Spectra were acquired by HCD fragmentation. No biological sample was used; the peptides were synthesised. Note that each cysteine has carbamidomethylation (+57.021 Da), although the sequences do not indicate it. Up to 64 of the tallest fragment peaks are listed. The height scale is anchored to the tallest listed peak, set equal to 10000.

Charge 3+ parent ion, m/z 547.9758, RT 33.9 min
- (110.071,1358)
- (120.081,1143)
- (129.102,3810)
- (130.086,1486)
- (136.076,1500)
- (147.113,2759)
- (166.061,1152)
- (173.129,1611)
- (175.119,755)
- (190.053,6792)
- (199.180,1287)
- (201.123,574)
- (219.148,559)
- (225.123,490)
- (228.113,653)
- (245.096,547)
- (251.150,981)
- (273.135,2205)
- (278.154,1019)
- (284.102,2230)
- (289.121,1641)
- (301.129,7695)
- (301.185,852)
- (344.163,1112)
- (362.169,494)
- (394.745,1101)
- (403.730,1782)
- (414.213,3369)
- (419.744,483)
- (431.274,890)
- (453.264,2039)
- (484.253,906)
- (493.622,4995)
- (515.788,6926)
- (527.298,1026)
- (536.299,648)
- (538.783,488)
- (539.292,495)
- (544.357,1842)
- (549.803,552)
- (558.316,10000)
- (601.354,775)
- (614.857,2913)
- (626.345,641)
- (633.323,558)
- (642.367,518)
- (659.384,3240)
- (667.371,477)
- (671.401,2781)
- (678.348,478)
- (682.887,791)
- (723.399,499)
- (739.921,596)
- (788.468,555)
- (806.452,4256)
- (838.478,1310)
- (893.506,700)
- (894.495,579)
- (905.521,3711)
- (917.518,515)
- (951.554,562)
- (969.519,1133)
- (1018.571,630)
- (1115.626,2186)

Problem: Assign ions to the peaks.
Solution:
558.316 y9^2
301.129 b2
493.622 y12^3
129.102 y1-H2O
414.213 b3
614.857 y10^2
671.401 y11^2
147.113 y1
273.135 a2
1115.626 y9
136.076 Imm-Y
130.086 y1-NH3
110.071 Imm-H
394.745 y6^2
527.298 b4
278.154 y2
251.150 HL internal
682.887 b11^2
626.345 b10^2
1018.571 y8
549.803 y9-NH3^2
917.518 y7

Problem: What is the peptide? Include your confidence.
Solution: YHLLPTEQRILMK
Assignment confidence: very strong
Other contenders: -